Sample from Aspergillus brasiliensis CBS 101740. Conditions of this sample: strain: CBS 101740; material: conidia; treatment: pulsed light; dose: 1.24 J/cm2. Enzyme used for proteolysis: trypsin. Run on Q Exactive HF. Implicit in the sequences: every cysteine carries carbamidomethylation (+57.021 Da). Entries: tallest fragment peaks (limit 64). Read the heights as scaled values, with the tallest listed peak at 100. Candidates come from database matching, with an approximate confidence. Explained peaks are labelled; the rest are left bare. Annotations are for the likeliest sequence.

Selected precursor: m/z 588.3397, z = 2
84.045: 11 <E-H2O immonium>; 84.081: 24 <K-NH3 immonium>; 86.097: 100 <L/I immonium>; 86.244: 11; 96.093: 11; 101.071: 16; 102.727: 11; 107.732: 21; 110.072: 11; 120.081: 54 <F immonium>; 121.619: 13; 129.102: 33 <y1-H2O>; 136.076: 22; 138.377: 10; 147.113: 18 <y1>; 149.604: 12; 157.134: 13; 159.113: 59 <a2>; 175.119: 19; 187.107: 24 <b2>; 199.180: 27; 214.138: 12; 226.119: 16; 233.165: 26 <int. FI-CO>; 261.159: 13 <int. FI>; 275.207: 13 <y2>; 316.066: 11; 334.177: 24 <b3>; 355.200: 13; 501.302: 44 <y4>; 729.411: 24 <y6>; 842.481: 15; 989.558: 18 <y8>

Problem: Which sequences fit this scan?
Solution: SVFIIDPEKK
Match confidence: 0.99

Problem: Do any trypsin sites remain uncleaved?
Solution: Missed cleavages: 1; C-terminal to K9.